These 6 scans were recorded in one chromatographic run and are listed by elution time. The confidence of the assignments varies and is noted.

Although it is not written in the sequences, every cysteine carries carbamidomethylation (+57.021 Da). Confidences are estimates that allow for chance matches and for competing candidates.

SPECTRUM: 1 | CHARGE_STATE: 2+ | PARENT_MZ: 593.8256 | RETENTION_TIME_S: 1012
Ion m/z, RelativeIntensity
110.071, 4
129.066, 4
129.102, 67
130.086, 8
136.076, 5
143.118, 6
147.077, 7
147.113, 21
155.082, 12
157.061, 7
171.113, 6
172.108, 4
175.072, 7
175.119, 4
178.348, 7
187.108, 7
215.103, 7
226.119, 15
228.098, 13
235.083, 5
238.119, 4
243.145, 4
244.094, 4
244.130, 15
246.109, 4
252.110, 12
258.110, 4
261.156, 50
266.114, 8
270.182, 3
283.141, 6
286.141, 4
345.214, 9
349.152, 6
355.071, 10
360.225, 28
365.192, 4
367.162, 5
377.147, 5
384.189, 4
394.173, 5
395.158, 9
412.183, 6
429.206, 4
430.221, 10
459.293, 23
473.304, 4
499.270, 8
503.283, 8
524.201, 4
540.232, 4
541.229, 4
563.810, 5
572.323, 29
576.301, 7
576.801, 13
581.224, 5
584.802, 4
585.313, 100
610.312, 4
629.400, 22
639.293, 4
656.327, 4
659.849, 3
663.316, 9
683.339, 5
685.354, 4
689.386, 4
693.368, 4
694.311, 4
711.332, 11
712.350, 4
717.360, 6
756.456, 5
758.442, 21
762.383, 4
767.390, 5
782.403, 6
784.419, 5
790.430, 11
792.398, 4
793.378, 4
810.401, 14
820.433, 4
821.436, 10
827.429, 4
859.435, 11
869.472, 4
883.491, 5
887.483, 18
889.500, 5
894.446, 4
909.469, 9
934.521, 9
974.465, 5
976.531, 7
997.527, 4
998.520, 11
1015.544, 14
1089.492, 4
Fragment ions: 147.113 (y1), 261.156 (y2), 360.225 (y3), 459.293 (y4), 629.400 (y6), 758.442 (y7), 887.483 (y8), 1015.544 (y9), 172.108 (b1), 429.206 (b3), 827.429 (b7), 129.102 (y1-H2O), 130.086 (y1-NH3), 243.145 (y2-H2O), 244.130 (y2-NH3), 869.472 (y8-H2O), 997.527 (y9-H2O), 998.520 (y9-NH3), 499.270 (y9-H2O^2+), 283.141 (b2-NH3), 412.183 (b3-NH3), 541.229 (b4-NH3), 711.332 (b6-NH3), 810.401 (b7-NH3), 909.469 (b8-NH3), 585.313 (precursor-NH3^2+), 143.118 (int GI-CO), 171.113 (int GI), 258.110 (int QE), 270.182 (int GIV)
Top candidate: [+43.0058]-KQEEGIVVNK, 90%
Chemical formula: C50H87N15O18
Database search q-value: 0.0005
Precursor neutral mass: 1185.637 Da

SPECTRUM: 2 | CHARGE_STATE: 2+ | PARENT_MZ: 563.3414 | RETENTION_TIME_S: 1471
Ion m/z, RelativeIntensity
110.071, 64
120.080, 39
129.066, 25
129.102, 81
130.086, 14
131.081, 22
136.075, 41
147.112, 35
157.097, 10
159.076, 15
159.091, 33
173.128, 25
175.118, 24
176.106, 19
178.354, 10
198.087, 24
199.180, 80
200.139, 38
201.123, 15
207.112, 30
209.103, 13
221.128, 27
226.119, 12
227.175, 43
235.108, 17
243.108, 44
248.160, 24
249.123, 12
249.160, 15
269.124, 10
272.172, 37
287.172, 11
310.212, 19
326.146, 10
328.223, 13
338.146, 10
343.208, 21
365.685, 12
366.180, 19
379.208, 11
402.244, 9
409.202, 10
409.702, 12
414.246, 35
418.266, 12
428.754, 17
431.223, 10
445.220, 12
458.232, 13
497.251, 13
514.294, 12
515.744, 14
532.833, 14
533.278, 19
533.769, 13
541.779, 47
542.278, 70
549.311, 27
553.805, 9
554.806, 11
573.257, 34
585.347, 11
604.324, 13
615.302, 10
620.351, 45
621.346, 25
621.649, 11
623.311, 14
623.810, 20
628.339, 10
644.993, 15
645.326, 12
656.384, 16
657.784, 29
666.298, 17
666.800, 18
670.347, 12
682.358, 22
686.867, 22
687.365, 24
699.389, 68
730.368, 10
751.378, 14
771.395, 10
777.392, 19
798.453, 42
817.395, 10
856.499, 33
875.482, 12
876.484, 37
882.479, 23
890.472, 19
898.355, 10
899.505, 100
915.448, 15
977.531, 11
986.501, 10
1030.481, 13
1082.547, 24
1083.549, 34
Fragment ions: 175.118 (y1), 272.172 (y2), 343.208 (y3), 414.246 (y4), 585.347 (y5), 699.389 (y6), 798.453 (y7), 899.505 (y8), 227.175 (b2), 328.223 (b3), 682.358 (y6-NH3), 882.479 (y8-NH3), 310.212 (b3-H2O), 199.180 (a2)
Top candidate: LLTVNK[+43.0058]AAPR, 90%
Chemical formula: C49H88N16O14
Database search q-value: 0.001
Precursor neutral mass: 1124.668 Da

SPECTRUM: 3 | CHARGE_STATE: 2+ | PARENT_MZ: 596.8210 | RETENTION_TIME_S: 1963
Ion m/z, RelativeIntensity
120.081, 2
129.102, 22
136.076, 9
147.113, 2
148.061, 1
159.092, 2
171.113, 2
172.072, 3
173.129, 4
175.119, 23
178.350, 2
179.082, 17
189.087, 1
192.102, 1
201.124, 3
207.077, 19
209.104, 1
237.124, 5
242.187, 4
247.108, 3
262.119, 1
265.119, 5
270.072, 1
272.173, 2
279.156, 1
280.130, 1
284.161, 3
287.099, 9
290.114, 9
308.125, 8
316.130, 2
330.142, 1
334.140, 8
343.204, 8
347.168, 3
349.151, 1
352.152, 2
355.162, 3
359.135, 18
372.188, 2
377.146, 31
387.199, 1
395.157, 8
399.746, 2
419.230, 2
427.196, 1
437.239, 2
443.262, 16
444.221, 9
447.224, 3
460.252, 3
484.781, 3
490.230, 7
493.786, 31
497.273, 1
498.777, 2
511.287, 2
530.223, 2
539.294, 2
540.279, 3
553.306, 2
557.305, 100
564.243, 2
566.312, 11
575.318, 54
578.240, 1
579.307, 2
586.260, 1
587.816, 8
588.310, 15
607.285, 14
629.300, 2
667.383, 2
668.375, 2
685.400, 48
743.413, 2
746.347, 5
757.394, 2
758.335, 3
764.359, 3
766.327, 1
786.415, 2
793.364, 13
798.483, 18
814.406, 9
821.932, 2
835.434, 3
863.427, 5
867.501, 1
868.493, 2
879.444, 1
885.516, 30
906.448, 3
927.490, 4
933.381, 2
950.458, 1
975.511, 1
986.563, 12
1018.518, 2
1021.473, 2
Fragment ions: 175.119 (y1), 347.168 (y3), 460.252 (y4), 557.305 (y5), 279.156 (y5^2+), 685.400 (y6), 343.204 (y6^2+), 798.483 (y7), 399.746 (y7^2+), 885.516 (y8), 443.262 (y8^2+), 986.563 (y9), 493.786 (y9^2+), 207.077 (b1), 308.125 (b2), 395.157 (b3), 1018.518 (b9), 330.142 (y3-NH3), 539.294 (y5-H2O), 540.279 (y5-NH3), 667.383 (y6-H2O), 668.375 (y6-NH3), 867.501 (y8-H2O), 868.493 (y8-NH3), 484.781 (y9-H2O^2+), 290.114 (b2-H2O), 377.146 (b3-H2O), 490.230 (b4-H2O), 179.082 (a1), 280.130 (a2), 587.816 (precursor-H2O^2+), 588.310 (precursor-NH3^2+), 171.113 (int LG), 173.129 (int SI-CO), 189.087 (int TS), 201.124 (int SI), 242.187 (int IK), 136.076 (imm Y)
Top candidate: [+43.0058]-YTSIKPLGDR, 90%
Chemical formula: C52H85N15O17
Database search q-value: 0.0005
From protein: 20 kDa chaperonin, chloroplastic (CPN20, O65282)
Location: 59-68
Precursor neutral mass: 1191.627 Da

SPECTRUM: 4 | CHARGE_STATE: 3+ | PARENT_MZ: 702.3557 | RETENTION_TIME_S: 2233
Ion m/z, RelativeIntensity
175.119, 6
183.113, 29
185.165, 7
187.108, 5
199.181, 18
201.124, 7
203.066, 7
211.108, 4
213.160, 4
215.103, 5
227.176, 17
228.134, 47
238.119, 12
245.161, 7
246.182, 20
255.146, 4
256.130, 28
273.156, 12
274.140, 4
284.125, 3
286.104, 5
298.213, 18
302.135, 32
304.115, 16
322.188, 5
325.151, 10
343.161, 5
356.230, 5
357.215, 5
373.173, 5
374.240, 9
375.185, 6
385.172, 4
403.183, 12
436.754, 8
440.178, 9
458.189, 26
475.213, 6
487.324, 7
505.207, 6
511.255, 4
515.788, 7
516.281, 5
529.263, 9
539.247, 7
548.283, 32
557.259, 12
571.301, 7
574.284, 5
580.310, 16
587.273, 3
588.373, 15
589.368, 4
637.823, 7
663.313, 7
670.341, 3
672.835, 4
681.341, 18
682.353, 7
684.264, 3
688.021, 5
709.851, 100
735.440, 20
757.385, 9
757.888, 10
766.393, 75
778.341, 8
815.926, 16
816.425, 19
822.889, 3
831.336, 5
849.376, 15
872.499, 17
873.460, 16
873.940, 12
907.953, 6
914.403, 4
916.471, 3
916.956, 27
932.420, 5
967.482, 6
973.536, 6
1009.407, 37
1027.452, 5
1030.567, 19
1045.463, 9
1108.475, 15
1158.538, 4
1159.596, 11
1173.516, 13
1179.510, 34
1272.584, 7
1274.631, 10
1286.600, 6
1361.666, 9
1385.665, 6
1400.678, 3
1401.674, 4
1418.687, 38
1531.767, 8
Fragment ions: 246.182 (y2), 374.240 (y3), 487.324 (y4), 588.373 (y5), 735.440 (y6), 872.499 (y7), 436.754 (y7^2+), 1030.567 (y9), 515.788 (y9^2+), 580.310 (y10^2+), 1274.631 (y11), 637.823 (y11^2+), 1361.666 (y12), 681.341 (y12^2+), 1418.687 (y13), 709.851 (y13^2+), 1531.767 (y14), 766.393 (y14^2+), 815.926 (y15^2+), 916.956 (y17^2+), 967.482 (y18^2+), 273.156 (b2), 475.213 (b4), 574.284 (b5), 356.230 (y3-H2O), 357.215 (y3-NH3), 571.301 (y10-H2O^2+), 1400.678 (y13-H2O), 1401.674 (y13-NH3), 757.385 (y14-H2O^2+), 907.953 (y17-H2O^2+), 255.146 (b2-H2O), 256.130 (b2-NH3), 343.161 (b3-NH3), 458.189 (b4-NH3), 557.259 (b5-NH3), 670.341 (b6-NH3), 245.161 (a2), 185.165 (int VI-CO), 187.108 (int DV-CO), 203.066 (int SD), 213.160 (int VI), 215.103 (int DV), 228.134 (int QV), 284.125 (int SDV-H2O), 286.104 (int TSD-H2O), 302.135 (int SDV), 304.115 (int TSD), 373.173 (int IGSD), 403.183 (int TSDV), 757.888 (y14-H2O^2+ isotope), 816.425 (y15^2+ isotope)
Top candidate: [+43.0058]-KTSDVIGSDEGTHFTLQVK, 60%; else K[+43.0058]TSDVIGSDEGTHFTLQVK, 30%
Positional isomers that this scan does not fully resolve.
Precursor neutral mass: 2104.045 Da

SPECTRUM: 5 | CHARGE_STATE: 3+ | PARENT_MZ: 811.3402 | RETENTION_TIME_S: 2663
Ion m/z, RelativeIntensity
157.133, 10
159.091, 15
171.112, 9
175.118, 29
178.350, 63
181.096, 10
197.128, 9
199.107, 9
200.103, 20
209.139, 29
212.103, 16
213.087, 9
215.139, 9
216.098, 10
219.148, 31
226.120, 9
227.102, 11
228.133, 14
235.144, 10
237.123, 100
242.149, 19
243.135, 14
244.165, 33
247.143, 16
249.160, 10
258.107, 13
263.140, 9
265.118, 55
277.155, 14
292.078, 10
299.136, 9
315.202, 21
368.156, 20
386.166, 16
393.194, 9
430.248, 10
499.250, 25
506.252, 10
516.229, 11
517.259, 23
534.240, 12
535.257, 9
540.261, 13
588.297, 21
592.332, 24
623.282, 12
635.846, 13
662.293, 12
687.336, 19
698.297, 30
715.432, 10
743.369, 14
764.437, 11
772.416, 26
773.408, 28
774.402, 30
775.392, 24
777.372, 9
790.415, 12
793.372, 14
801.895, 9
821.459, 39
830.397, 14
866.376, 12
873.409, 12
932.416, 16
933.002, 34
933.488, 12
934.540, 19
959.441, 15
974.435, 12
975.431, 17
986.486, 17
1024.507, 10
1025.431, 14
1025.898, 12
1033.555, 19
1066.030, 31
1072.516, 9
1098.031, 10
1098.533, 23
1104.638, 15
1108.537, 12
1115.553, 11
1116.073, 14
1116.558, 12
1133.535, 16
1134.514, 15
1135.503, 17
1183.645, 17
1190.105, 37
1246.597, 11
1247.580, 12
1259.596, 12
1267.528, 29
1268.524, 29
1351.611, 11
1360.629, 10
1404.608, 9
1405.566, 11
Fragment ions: 175.118 (y1), 393.194 (y3), 540.261 (y4), 687.336 (y5), 932.416 (y7), 1267.528 (y10), 1404.608 (y11), 265.118 (b2), 237.123 (a2), 1268.524 (y10 isotope)
Top candidate: TYVQECSGTHGYDNMFFSMR isolated at M+2, 90%
Chemical formula: C104H148N28O34S3
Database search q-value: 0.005
Precursor neutral mass: 2430.999 Da (M+2 peak)

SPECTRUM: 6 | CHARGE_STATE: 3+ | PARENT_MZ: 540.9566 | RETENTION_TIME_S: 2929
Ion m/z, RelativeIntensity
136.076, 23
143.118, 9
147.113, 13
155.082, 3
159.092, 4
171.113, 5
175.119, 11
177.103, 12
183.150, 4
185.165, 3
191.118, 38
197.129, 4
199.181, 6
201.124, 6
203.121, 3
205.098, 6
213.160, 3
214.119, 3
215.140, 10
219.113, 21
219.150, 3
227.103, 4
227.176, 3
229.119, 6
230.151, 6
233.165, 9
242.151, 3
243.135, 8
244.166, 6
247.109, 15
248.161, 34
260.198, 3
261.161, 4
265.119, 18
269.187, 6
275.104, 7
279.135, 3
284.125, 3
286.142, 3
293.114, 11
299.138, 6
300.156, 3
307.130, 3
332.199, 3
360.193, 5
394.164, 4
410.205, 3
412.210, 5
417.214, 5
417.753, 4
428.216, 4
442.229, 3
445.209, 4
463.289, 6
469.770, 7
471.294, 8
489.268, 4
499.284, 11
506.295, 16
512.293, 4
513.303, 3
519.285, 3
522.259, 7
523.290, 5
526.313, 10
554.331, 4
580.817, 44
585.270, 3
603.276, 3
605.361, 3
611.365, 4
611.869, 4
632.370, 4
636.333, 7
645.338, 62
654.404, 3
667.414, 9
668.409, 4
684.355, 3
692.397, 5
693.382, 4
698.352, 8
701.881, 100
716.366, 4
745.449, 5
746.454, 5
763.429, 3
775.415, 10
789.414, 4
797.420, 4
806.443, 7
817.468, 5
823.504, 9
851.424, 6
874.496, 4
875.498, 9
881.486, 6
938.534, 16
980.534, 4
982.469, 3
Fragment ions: 175.119 (y1), 417.753 (y6^2+), 499.284 (y7^2+), 580.817 (y8^2+), 645.338 (y9^2+), 701.881 (y10^2+), 775.415 (y11^2+), 219.113 (b2), 332.199 (b3), 654.404 (y5-NH3), 817.468 (y6-NH3), 980.534 (y7-NH3), 636.333 (y9-H2O^2+), 191.118 (a2), 215.140 (int LE-CO), 233.165 (int FL-CO), 243.135 (int LE), 261.161 (int FL), 265.119 (int EY-CO), 275.104 (int EY-H2O), 293.114 (int EY), 136.076 (imm Y)
Top candidate: AFLEYYYLNLRR, 90%
Chemical formula: C78H113N19O19
Precursor neutral mass: 1619.848 Da

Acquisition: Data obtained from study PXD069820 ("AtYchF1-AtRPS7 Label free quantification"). The specimen is from Arabidopsis thaliana. Total protein from 11-day-old whole seedlings, chloroform-methanol precipitation, urea lysis, DTT/iodoacetamide, overnight tryptic digestion, C18 desalting; label-free LC-MS/MS on an Orbitrap Fusion Lumos. Sample details: material: whole seedlings; time: 11 days old. Protease used: trypsin. MS instrument: Orbitrap Fusion Lumos | fragmentation: HCD.